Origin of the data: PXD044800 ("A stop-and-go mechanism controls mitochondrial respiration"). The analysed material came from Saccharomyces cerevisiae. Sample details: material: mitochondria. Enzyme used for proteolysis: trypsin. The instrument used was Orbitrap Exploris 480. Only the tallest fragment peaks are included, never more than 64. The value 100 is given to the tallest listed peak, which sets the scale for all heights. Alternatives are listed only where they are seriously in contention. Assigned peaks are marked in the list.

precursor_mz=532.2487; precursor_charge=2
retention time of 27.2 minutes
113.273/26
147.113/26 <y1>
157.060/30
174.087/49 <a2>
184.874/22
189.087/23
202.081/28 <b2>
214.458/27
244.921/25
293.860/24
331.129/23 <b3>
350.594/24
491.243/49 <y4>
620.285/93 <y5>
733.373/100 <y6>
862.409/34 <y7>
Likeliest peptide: NSELESQEK 0.99
Modified residues: none | Calculated mass: 1062.4829 Da | Explained intensity: 67% | Species: Saccharomyces cerevisiae | Neutral mass: 1062.483 Da | Order not shown by the fragments: N1-S2, S6-E8